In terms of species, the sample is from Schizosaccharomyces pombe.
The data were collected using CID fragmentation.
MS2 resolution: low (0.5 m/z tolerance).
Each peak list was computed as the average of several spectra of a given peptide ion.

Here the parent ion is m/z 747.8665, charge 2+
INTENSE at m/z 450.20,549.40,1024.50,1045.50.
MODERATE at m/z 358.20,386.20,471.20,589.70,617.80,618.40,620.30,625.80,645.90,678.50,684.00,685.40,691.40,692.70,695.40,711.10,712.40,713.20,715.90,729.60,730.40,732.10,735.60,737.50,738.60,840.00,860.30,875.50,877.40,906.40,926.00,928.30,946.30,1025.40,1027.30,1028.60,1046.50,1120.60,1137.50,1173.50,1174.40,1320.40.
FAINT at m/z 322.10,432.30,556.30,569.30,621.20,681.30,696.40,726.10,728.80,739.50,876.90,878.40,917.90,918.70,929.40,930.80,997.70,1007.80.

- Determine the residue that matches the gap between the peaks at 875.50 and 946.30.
  The observed gap, 70.80, agrees with the residue mass of alanine (A), 71.04.

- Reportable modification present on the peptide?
  Yes: oxidation on M11.

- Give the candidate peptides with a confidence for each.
  DELLFQEAVQM[Oxidation]R, 99%

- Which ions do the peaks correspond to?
  322.10 y2, 450.20 y3, 549.40 y4, 620.30 y5, 877.40 y7, 1024.50 y8, 1137.50 y9, 569.30 y9^2, 625.80 y10^2, 358.20 b3, 471.20 b4, 618.40 b5, 875.50 b7, 946.30 b8, 1045.50 b9, 1173.50 b10, 1320.40 b11, 1120.60 y9-NH3, 928.30 b8-H2O, 738.60 precursor-H2O^2, 621.20 y5+i, 878.40 y7+i, 1025.40 y8+i, 1046.50 b9+i, 1174.40 b10+i

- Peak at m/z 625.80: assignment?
  The peak at m/z 625.80 is assigned to y10^2, which represents the last 10 residues (LLFQEAVQMR), charge 2+.

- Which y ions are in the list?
  y2, y3, y4, y5, y7, y8, y9 and y10.

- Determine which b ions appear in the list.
  b3, b4, b5, b7, b8, b9, b10 and b11.